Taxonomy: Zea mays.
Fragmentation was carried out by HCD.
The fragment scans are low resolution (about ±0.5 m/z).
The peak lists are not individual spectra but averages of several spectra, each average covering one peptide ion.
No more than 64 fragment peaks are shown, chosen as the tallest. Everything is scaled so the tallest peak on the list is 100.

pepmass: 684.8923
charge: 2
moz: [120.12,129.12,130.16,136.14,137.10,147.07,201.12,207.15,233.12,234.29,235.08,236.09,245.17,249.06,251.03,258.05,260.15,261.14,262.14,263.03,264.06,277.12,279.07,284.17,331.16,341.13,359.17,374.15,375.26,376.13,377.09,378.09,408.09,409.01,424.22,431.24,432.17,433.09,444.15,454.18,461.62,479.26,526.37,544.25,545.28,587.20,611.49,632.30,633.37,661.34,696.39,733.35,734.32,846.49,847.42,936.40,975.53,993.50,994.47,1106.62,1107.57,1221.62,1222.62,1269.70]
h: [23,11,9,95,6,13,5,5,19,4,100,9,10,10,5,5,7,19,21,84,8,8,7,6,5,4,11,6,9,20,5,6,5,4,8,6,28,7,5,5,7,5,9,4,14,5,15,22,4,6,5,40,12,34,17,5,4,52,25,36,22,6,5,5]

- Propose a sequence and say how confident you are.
  VYLFLTSLGIDK (confidence 99%)

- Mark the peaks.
  a2: 235.08
immonium Y: 136.14
b2: 263.03
y9: 993.50
y7: 733.35
y10: 1106.62
y8: 846.49
y4: 432.17
immonium F: 120.12
y6: 632.30
y2: 262.14
b3: 376.13
y8 iso1: 847.42
y5: 545.28
y1: 147.07
y7 iso1: 734.32
b3-NH3: 359.17
y1-H2O: 129.12
b2-H2O or y2-NH3: 245.17
y3: 375.26
y8 2+: 424.22
y4 iso1: 433.09
b11: 1222.62
b3 iso1: 377.09
y11: 1269.70
y6 iso1: 633.37
y9-H2O: 975.53

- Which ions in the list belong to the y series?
  y1, y2, y3, y4, y5, y6, y7, y8, y9, y10 and y11.